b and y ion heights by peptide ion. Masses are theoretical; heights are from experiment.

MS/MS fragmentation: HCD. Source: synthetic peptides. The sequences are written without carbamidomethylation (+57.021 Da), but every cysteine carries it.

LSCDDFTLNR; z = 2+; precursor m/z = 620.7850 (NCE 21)
520.727;100 y8++
880.416;36 y7+
564.243;36 y9++
1040.447;30 y8+
201.123;28 b2+
1127.479;22 y9+
503.294;19 y4+
650.362;18 y5+
765.389;15 y6+
175.119;11 y1+
289.162;11 y2+

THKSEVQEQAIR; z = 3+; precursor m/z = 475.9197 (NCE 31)
616.341;100 y5+
487.299;67 y4+
359.240;53 y3+
744.400;36 y6+
239.114;34 b2+
175.119;27 y1+
594.323;22 y10++
583.283;18 b5+
341.680;18 b6++
288.203;16 y2+
682.352;15 b6+
405.709;8 b7++
454.241;6 b4+
367.209;6 b3+
534.259;5 b9++
292.145;5 b5++
662.852;4 y11++
1059.543;4 y9+
810.410;4 b7+
939.453;3 b8+
372.704;3 y6++
569.778;2 b10++
843.468;2 y7+
626.320;2 b11++
972.511;1 y8+
227.624;1 b4++

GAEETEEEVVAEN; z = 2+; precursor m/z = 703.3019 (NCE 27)
133.061;100 y1+
974.395;49 b9+
333.140;40 y3+
262.103;29 y2+
432.209;25 y4+
1073.463;24 b10+
875.326;21 b8+
1144.500;11 b11+
387.151;11 b4+
531.277;10 y5+
617.241;10 b6+
746.284;9 b7+
258.108;9 b3+
488.199;8 b5+
129.066;6 b2+
1273.543;5 b12+
789.362;3 y7+
660.320;3 y6+

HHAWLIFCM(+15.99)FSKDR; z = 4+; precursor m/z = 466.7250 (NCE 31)
553.742;100 y8++
532.242;54 b4+
645.326;53 b5+
480.207;47 y7++
275.125;41 b2+
610.284;39 y9++
266.624;32 b4++
652.341;30 y5+
346.162;22 b3+
175.119;21 y1+
505.273;21 y4+
799.377;17 y6+
959.407;11 y7+
323.166;11 b5++
267.130;8 y6+++
400.192;7 y6++
666.826;6 y10++
418.241;6 y3+
290.146;6 y2+
758.410;4 b6+
1106.476;4 y8+
369.497;4 y8+++
379.708;2 b6++
407.191;1 y9+++
1065.509;1 b8+
326.674;1 y5++
138.066;1 b2++

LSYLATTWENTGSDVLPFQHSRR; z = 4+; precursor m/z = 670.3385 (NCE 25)
671.355;100 y11++
699.865;32 y12++
807.411;22 y14++
750.389;15 y13++
750.403;15 b7+
871.932;10 y15++
201.123;9 b2+
364.187;8 b3+
627.839;7 y10++
570.325;7 y9++
649.356;5 b6+
548.308;5 b5+
464.249;4 y7++
477.271;4 b4+
643.650;3 y16+++
175.119;2 y1+
677.333;2 y17+++
520.791;2 y8++
538.610;2 y14+++

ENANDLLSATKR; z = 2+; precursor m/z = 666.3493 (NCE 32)
562.331;100 y5+
675.415;97 y6+
1017.569;56 y9+
788.499;54 y7+
903.526;42 y8+
1088.606;36 y10+
175.119;31 y1+
244.093;25 b2+
475.299;21 y4+
544.807;13 y10++
404.262;12 y3+
303.214;8 y2+
315.130;8 b3+
601.828;7 y11++
509.288;5 y9++
544.200;4 b5+
394.753;4 y7++
452.267;3 y8++
429.173;2 b4+

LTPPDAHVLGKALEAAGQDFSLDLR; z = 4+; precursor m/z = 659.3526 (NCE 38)
288.203;100 y2+
603.346;47 y5+
215.139;40 b2+
750.414;34 y6+
865.441;32 y7+
1050.521;26 y9+
175.119;19 y1+
516.314;17 y4+
403.230;16 y3+
1121.559;15 y10+
1192.596;12 y11+
1321.638;7 y12+
807.424;4 y23+++
1434.722;2 y13+

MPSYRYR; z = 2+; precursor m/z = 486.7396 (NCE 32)
421.219;100 y6++
841.432;22 y6+
175.119;19 y1+
744.379;13 y5+
372.693;9 y5++
635.297;9 b5+
338.182;7 y2+
798.360;4 b6+
229.101;4 b2+
329.177;4 y4++
657.347;3 y4+
316.133;3 b3+
494.283;2 y3+